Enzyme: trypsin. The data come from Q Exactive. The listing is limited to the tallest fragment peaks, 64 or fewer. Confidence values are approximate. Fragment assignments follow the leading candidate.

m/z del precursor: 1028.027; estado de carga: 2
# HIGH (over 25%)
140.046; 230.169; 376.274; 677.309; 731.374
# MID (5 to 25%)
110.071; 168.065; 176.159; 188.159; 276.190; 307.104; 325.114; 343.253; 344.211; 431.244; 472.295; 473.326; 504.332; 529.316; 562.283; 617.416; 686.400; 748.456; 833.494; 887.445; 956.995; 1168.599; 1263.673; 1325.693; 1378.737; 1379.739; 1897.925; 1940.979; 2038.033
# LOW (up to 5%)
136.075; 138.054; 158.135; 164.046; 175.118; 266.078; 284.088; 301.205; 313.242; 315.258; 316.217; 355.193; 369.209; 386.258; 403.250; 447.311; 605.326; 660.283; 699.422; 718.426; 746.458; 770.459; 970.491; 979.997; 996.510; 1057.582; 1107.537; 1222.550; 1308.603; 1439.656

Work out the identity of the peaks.
473.326 -> y2, 746.458 -> y5, 833.494 -> y6, 1168.599 -> y9, 1378.737 -> y11, 344.211 -> b1, 431.244 -> b2, 562.283 -> b3, 677.309 -> b4, 887.445 -> b6, 1107.537 -> b8, 1222.550 -> b9, 970.491 -> b14 2+, 1263.673 -> y10-H2O, 660.283 -> b4-NH3, 316.217 -> a1, 403.250 -> a2, 136.075 -> Y immonium, 230.169 -> whole tag

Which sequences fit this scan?
[TMT6plex]-NSMDPLGYDSSSVK[TMT6plex]P
Reliability: firm, 99%
Other candidates: none